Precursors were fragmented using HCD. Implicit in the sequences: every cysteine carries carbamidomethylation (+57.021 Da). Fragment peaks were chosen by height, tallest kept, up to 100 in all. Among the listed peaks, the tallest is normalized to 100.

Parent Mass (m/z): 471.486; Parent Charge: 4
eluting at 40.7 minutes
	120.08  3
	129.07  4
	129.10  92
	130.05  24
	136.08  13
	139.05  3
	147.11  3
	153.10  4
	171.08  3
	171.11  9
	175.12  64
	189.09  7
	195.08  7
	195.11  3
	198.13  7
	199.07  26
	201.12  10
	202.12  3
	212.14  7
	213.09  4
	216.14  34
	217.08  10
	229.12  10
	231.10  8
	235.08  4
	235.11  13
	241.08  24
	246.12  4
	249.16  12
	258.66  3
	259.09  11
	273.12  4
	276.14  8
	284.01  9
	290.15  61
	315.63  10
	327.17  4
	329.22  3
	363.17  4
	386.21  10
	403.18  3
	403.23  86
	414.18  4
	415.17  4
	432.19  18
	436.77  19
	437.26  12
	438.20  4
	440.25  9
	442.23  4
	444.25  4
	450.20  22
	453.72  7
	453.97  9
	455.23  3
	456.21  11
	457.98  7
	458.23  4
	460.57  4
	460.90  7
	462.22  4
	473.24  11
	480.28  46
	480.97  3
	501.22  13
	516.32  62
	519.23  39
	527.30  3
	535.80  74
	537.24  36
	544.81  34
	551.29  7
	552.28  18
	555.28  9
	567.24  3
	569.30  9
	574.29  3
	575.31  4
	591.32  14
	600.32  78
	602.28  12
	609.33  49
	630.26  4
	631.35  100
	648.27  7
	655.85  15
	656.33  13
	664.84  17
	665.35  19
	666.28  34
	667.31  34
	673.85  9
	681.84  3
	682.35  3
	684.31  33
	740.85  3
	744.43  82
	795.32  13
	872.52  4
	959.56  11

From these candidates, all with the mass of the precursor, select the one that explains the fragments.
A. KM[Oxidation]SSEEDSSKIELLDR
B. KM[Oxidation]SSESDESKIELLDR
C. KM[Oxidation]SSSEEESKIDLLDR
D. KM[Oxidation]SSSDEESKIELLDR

The answer is C, KM[Oxidation]SSSEEESKIDLLDR. Count of matched b and y ions: 11 for A, 13 for B, 23 for C and 13 for D.

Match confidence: very strong
Assignments: 175.12 y1+, 290.15 y2+, 403.23 y3+, 202.12 y3++, 516.32 y4+, 258.66 y4++, 631.35 y5+, 744.43 y6+, 872.52 y7+, 436.77 y7++, 959.56 y8+, 480.28 y8++, 544.81 y9++, 609.33 y10++, 673.85 y11++, 276.14 b2+, 363.17 b3+, 450.20 b4+, 537.24 b5+, 666.28 b6+, 795.32 b7+, 684.31 b12++, 740.85 b13++, 273.12 y2-NH3+, 386.21 y3-NH3+, 535.80 y9-H2O++, 600.32 y10-H2O++, 664.84 y11-H2O++, 212.14 b2-CH4SO+, 432.19 b4-H2O+, 473.24 b5-CH4SO+, 519.23 b5-H2O+, 602.28 b6-CH4SO+, 648.27 b6-H2O+, 189.09 internal SE-CO, 198.13 internal SK-H2O, 199.07 internal SE-H2O, 201.12 internal ID-CO, 216.14 internal SK, 217.08 internal SE, 229.12 internal ID, 231.10 internal EE-CO, 235.08 internal M[Oxidation]S, 241.08 internal EE-H2O, 259.09 internal EE, 329.22 internal SKI, 444.25 internal SKID, 665.35 y11-H2O++ iso1